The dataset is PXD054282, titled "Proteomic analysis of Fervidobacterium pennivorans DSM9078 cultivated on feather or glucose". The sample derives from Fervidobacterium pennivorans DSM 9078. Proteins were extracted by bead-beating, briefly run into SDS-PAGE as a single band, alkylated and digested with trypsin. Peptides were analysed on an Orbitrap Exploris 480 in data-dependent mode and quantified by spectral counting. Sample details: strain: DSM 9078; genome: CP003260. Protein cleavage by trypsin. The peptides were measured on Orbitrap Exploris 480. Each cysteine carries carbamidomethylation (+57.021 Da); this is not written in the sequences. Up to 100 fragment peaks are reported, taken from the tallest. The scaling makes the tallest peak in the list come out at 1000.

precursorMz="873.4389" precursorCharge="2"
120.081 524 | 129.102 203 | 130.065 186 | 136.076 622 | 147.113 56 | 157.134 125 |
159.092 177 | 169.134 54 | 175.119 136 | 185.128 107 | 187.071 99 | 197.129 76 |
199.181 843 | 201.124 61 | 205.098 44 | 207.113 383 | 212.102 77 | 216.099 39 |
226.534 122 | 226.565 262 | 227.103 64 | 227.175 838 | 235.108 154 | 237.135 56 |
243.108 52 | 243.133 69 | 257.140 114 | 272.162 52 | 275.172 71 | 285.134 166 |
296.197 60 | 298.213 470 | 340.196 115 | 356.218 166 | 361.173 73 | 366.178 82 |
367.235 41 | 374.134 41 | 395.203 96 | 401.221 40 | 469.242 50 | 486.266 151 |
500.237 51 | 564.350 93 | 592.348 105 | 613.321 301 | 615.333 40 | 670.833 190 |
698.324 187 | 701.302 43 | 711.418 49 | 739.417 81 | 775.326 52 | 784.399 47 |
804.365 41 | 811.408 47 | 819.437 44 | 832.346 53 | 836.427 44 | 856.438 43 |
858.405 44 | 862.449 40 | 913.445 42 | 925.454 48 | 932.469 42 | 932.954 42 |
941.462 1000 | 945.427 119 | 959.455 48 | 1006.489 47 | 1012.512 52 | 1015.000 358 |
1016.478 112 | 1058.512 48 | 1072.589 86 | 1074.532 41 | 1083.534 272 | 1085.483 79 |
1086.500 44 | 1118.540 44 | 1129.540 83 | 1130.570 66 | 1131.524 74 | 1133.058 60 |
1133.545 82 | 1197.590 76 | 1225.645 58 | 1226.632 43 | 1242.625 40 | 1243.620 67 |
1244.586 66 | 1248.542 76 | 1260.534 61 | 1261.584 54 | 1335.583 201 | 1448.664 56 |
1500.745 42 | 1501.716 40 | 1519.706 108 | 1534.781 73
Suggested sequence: LIALSYCNLHGLWEG (near certain, 99%)
Mods: only the fixed ones
Theoretical neutral mass: 1744.8607 Da
Intensity explained: 31%
From protein: Desulfoferrodoxin ferrous iron-binding domain protein (Ferpe_0521, H9UAW6)
Residues: 96-110
Protein's organism: Fervidobacterium pennivorans
Measured neutral mass: 1744.863 Da
Order not fixed by the main ion series: H10-G11, L12-G15
Assignments: [(199.18, "a(2)"), (227.18, "b(2)"), (136.08, "Y immonium"), (298.21, "b(3)"), (1335.58, "y(11)"), (698.32, "y(6)"), (159.09, "W immonium"), (1519.71, "y(13)"), (187.07, "y(2)-H2O"), (1085.48, "y(9)"), (1248.54, "y(10)"), (1448.66, "y(12)"), (272.16, "int(ALS)"), (925.45, "y(8)"), (811.41, "y(7)"), (1501.72, "y(13)-H2O"), (1242.63, "b(11)")]